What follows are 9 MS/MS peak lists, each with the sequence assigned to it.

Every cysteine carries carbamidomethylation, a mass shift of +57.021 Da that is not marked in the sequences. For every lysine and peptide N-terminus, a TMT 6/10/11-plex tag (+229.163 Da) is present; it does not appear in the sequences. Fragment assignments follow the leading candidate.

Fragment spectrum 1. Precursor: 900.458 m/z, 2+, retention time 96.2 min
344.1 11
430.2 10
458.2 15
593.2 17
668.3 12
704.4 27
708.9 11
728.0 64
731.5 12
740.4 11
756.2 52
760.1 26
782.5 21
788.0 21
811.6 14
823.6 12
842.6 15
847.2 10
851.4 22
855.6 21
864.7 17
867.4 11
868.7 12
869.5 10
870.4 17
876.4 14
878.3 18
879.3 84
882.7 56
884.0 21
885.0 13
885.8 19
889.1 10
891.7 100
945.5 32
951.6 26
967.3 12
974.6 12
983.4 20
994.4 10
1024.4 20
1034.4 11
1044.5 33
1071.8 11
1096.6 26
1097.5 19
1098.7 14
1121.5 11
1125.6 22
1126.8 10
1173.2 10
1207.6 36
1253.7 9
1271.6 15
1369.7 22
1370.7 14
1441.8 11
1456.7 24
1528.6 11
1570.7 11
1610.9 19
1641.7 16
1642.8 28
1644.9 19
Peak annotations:
344.1,b_1
430.2,y_4
593.2,y_5
704.4,b_5
756.2,y_6
855.6,y_7
891.7,prec-H2O++
945.5,b_7
1044.5,b_8
1096.6,y_9
1097.5,y_9 M+1
1207.6,b_9
1369.7,y_12
1441.8,b_11
1456.7,y_13
1528.6,b_12
Suggested sequence: NSGSELQVYYASPR 99%
Matched intensity: 34%
Cleavages seen: 9 of 13
Protein match: Cyclic AMP-dependent transcription factor ATF-6 alpha (ATF6, P18850)
Residues: 537-550
Residues whose order the peaks leave open: G3-E5, L6-Q7, P13-R14

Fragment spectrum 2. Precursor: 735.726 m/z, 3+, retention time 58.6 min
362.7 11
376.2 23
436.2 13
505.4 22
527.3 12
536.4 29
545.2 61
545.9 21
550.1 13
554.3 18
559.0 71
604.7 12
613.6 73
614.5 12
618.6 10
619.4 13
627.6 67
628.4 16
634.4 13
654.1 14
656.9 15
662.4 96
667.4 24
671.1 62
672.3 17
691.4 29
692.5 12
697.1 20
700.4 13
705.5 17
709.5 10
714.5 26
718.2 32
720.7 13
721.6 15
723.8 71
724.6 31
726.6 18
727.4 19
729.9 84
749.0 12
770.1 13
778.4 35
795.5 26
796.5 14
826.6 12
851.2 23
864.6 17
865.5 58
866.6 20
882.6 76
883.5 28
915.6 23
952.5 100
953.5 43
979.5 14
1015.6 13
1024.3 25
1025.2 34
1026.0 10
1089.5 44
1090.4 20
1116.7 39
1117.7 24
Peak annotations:
376.2,y_1
505.4,y_2
550.1,b_10-H2O++
559.0,b_10++
613.6,y_9++
627.6,b_11++
634.4,y_3
662.4,y_10++
667.4,b_5
671.1,b_12++
691.4,y_4
692.5,y_4 M+1
714.5,b_13++
724.6,b_6
729.9,prec-H2O+++
749.0,b_14-H2O++
770.1,y_13++
778.4,y_5
795.5,b_7
796.5,b_7 M+1
826.6,y_14++
851.2,b_16++
864.6,b_8-H2O
865.5,y_6
866.6,y_6 M+1
882.6,b_8
883.5,b_8 M+1
915.6,b_17++
952.5,y_7
953.5,y_7 M+1
1089.5,y_8
1090.4,y_8 M+1
1116.7,b_10
1117.7,b_10 M+1
Suggested sequence: GGPILGASPHHSSSGEEK 99%
Matched intensity: 68%
Cleavages seen: 14 of 17
Protein match: Rab11 family-interacting protein 5 (RAB11FIP5, Q9BXF6)
Residues: 487-504
Residues whose order the peaks leave open: G1-I4

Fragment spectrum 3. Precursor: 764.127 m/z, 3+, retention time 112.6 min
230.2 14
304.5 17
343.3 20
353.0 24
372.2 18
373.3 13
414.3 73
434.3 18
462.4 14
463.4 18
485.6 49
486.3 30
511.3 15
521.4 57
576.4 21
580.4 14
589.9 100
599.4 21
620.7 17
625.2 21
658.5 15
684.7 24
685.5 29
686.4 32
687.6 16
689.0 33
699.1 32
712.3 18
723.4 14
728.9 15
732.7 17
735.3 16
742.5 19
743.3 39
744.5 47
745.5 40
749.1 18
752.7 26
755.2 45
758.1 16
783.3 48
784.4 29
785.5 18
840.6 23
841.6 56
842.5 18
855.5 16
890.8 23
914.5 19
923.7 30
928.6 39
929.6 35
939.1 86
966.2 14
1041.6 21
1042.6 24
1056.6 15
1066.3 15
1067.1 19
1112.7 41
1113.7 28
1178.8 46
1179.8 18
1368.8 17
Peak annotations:
343.3,b_1
414.3,b_2
462.4,y_6++
463.4,y_2
511.3,b_3
521.4,b_9++
576.4,y_3
580.4,a_4
589.9,y_9++
684.7,b_13++
758.1,prec-H2O+++
890.8,y_16++
914.5,b_17++
923.7,y_6
939.1,y_17++
1041.6,b_9
1112.7,b_10
1113.7,b_10 M+1
1178.8,y_9
1179.8,y_9 M+1
Suggested sequence: LAPPPPPAAAPGTPHLLSK 99%
Matched intensity: 38%
Cleavages seen: 8 of 18
Protein match: Probable fibrosin-1 (FBRS, Q9HAH7)
Residues: 409-427
Residues whose order the peaks leave open: P4-A9, P11-T13, P14-L16, S18-K19

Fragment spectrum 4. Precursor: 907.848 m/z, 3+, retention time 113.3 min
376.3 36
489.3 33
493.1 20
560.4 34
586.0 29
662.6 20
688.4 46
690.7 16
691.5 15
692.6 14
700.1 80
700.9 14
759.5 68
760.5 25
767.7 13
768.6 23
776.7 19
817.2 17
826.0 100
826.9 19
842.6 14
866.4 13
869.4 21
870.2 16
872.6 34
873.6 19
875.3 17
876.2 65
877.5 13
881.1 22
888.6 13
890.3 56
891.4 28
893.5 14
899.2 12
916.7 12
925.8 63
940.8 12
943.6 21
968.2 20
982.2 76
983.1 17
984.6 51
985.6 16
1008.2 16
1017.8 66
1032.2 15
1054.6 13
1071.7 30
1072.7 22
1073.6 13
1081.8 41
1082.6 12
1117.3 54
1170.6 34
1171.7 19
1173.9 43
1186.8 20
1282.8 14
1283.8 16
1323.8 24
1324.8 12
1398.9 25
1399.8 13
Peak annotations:
376.3,y_1
489.3,y_2
493.1,b_7++
560.4,y_3
586.0,b_9++
662.6,y_10++
688.4,y_4
700.1,b_11++
759.5,y_5
760.5,y_5 M+1
768.6,b_12++
776.7,y_12++
826.0,b_13++
869.4,y_14++ or b_6
872.6,y_6
873.6,y_6 M+1
881.1,b_14-H2O++
890.3,b_14++
916.7,b_15-H2O++
925.8,b_15++
943.6,y_7
982.2,b_16++
984.6,b_7
985.6,b_7 M+1
1017.8,b_17++
1071.7,y_8
1072.7,y_8 M+1
1081.8,b_18++
1117.3,b_19++
1170.6,b_9
1171.7,b_9 M+1
1173.9,b_20++
1186.8,y_9
1283.8,b_10
1323.8,y_10
1324.8,y_10 M+1
1398.9,b_11
1399.8,b_11 M+1
Suggested sequence: RIVITGDADIDHDQALAQAIK 99%
Matched intensity: 75%
Cleavages seen: 13 of 20
Protein match: Band 4.1-like protein 3 (EPB41L3, Q9Y2J2)
Residues: 1038-1058
Residues whose order the peaks leave open: R1-D7, A8-D9

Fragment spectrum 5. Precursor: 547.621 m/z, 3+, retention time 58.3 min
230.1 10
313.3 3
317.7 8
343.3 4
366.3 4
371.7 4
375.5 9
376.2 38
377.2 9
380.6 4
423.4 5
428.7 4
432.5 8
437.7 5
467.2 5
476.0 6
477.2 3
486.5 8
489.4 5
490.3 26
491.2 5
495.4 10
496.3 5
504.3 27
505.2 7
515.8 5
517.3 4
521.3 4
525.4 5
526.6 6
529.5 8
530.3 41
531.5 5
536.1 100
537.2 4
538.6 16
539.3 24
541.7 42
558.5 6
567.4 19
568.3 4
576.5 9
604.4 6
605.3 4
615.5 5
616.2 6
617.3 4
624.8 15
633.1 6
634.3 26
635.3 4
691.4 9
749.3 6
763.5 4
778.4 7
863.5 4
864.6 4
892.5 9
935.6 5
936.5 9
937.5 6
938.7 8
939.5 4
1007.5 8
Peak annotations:
317.7,y_4++
343.3,b_1
375.5,y_5++
376.2,y_1
377.2,y_1 M+1
489.4,a_3
490.3,y_2
491.2,y_2 M+1
495.4,b_8-H2O++
504.3,b_8++
517.3,b_3
530.3,y_3-NH3
531.5,y_3-NH3 M+1
541.7,prec-H2O+++
567.4,b_10-H2O++
576.5,b_10++
604.4,b_4
634.3,y_4
635.3,y_4 M+1
691.4,b_5
749.3,y_5
778.4,b_6
863.5,y_6
892.5,b_7
1007.5,b_8
Suggested sequence: LSSSSSNDSGNK 99%
Matched intensity: 50%
Cleavages seen: 9 of 11
Protein match: Neuroblast differentiation-associated protein AHNAK (AHNAK, Q09666)
Residues: 5862-5873
Residues whose order the peaks leave open: S9-G10

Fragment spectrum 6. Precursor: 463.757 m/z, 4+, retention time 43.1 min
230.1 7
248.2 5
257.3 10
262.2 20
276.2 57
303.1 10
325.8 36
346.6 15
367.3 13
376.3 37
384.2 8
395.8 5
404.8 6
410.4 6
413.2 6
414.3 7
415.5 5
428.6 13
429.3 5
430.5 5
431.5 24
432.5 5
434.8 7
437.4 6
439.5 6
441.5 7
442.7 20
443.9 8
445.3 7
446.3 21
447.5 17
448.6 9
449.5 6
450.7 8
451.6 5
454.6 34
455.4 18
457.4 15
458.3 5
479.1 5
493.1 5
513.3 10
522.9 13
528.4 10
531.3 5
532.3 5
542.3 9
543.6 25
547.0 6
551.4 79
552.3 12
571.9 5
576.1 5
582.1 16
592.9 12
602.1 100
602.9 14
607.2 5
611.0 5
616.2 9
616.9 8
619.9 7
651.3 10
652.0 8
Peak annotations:
257.3,y_2++
276.2,b_3++
325.8,b_4++
376.3,y_1
414.3,b_2
450.7,y_7++
513.3,y_2
522.9,y_9++
551.4,y_10++ or b_3
602.1,y_11++
651.3,y_12++
Suggested sequence: SPHVTGSGASAGTHK 99%
Matched intensity: 41%
Cleavages seen: 7 of 14
Protein match: Protein AF-17 (MLLT6, P55198)
Residues: 429-443
Residues whose order the peaks leave open: S1-P2, T5-G6, S7-G8, A9-T13

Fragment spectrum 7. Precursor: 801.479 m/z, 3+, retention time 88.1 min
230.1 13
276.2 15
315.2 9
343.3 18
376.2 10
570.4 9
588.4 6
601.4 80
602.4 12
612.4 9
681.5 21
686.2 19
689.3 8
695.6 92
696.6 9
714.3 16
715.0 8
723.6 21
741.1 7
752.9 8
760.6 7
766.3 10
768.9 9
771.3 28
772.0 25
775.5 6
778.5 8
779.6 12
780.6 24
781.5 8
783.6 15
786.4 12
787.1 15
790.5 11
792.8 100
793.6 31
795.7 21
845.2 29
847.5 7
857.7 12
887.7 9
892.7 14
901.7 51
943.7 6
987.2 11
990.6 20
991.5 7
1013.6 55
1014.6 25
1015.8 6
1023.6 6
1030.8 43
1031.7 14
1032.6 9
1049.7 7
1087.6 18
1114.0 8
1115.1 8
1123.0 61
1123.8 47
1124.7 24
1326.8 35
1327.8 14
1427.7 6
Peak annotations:
315.2,a_1
343.3,b_1
376.2,y_1
570.4,b_4-H2O
588.4,b_4
601.4,y_3
602.4,y_3 M+1
686.2,y_8++
689.3,b_5
695.6,b_10++
714.3,y_4
741.1,y_9-H2O++
760.6,b_6
778.5,y_10++
795.7,prec-H2O+++
845.2,b_13++
847.5,b_7
857.7,y_12++
892.7,b_14-H2O++
901.7,b_14++
943.7,y_14++
987.2,y_15++
1013.6,y_7
1014.6,y_7 M+1
1030.8,y_16++
Suggested sequence: ISSATASGQKPTTLPQK 99%
Matched intensity: 45%
Cleavages seen: 12 of 16
Protein match: Tubulin polyglutamylase TTLL5 (TTLL5, Q6EMB2)
Residues: 1198-1214
Residues whose order the peaks leave open: G8-Q9, P11-T13, P15-Q16

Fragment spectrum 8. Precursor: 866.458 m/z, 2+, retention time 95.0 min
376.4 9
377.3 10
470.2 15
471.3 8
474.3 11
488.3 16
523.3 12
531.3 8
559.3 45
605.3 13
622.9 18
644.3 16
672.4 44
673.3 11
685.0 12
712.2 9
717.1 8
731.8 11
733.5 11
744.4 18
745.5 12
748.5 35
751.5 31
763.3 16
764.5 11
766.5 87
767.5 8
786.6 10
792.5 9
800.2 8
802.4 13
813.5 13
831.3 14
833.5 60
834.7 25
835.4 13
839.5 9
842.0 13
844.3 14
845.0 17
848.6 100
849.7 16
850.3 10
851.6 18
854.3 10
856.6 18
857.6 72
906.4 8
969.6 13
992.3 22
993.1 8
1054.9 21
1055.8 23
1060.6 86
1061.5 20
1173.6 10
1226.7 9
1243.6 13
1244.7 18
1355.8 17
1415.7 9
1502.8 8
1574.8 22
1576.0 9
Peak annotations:
377.3,y_3
488.3,y_4-H2O
531.3,a_4
559.3,b_4
644.3,a_5
672.4,b_5
673.3,b_5 M+1
751.5,b_6-H2O
763.3,y_6
839.5,b_7-NH3
856.6,b_7
857.6,prec-H2O++
969.6,b_8
1060.6,y_9
1061.5,y_9 M+1
1173.6,y_10
1226.7,b_10
1355.8,b_11
1415.7,y_13
Suggested sequence: SGGQLPSLQEETTR 99%
Matched intensity: 36%
Cleavages seen: 7 of 13
Protein match: Protein FAM171A1 (FAM171A1, Q5VUB5)
Residues: 824-837
Residues whose order the peaks leave open: G2-Q4, P6-S7, Q9-E10, T12-R14

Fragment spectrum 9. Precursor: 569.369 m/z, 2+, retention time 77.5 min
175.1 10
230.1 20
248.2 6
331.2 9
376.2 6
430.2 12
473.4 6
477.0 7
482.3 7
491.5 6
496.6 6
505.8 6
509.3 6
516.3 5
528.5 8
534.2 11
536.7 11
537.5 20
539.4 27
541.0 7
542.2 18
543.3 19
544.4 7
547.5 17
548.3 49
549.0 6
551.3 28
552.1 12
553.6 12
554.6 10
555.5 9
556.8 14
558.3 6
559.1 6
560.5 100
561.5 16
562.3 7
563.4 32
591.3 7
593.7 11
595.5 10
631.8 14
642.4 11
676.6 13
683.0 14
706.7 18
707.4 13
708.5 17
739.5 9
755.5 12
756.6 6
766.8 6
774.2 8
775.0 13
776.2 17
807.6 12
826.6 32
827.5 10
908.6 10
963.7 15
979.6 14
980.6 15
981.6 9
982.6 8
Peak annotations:
175.1,y_1
331.2,b_1
430.2,b_2
482.3,b_7++
543.3,b_3
544.4,b_3 M+1
560.5,prec-H2O++
642.4,b_4
708.5,y_6
755.5,b_5
756.6,b_5 M+1
807.6,y_7
826.6,b_6
827.5,b_6 M+1
963.7,b_7
Suggested sequence: TVLVIAHR 99%
Matched intensity: 32%
Cleavages seen: 7 of 7
Residues whose order the peaks leave open: none

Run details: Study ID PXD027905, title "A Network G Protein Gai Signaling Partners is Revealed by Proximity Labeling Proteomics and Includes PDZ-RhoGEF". Sample species: Homo sapiens. Cleaved with trypsin. These are CID spectra acquired on Orbitrap Fusion. The fragment scans are low resolution (about ±0.5 m/z).